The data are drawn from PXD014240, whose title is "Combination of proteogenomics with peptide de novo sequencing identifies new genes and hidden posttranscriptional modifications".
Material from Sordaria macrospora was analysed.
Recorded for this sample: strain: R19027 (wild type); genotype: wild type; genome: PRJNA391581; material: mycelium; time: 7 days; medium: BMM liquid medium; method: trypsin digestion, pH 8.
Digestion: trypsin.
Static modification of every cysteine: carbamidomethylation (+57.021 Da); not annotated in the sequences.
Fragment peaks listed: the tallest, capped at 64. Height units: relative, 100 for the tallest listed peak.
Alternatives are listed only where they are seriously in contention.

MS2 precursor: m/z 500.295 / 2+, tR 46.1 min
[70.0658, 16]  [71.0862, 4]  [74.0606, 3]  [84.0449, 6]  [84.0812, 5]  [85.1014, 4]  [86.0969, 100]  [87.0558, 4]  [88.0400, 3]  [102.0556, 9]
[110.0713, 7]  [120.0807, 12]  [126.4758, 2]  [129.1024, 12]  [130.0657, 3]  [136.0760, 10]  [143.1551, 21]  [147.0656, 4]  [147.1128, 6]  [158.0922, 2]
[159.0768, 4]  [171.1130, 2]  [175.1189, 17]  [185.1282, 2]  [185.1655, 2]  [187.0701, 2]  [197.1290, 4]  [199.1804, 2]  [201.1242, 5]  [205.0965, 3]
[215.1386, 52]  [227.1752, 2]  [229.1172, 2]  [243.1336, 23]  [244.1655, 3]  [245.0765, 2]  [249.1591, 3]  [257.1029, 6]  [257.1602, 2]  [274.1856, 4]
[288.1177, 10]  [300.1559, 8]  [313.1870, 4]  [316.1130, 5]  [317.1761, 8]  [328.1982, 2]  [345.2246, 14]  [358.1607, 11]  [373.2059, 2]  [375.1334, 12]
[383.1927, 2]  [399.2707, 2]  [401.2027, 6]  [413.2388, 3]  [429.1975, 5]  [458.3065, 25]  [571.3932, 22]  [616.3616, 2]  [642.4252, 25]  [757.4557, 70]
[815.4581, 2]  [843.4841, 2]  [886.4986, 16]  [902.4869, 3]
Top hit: LEDALIAVR
Confidence: very strong
Modifications: none
Calculated mass: 998.5760 Da
Intensity explained: 70%
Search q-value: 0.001
Organism: Sordaria macrospora
Precursor neutral mass: 998.575 Da
Termini: one end was not made by the enzyme
Order not shown by the fragments: none
Peak identities: E-H2O immonium = 84.0449, L/I immonium = 86.0969, D immonium = 88.0400, E immonium = 102.0556, y1-NH3 = 158.0922, int DA-CO = 159.0768, int AV = 171.1130, y1 = 175.1189, int AL = 185.1282, int DA = 187.0701, int LI-CO = 199.1804, a2 = 215.1386, int LI = 227.1752, b2 = 243.1336, int ED = 245.0765, y2-NH3 = 257.1602, y2 = 274.1856, int DAL = 300.1559, int EDA = 316.1130, y3-NH3 = 328.1982, y3 = 345.2246, b3 = 358.1607, a4 = 401.2027, int DALI = 413.2388, b4 = 429.1975, y4 = 458.3065, y5 = 571.3932, y6 = 642.4252, y7 = 757.4557, y8 = 886.4986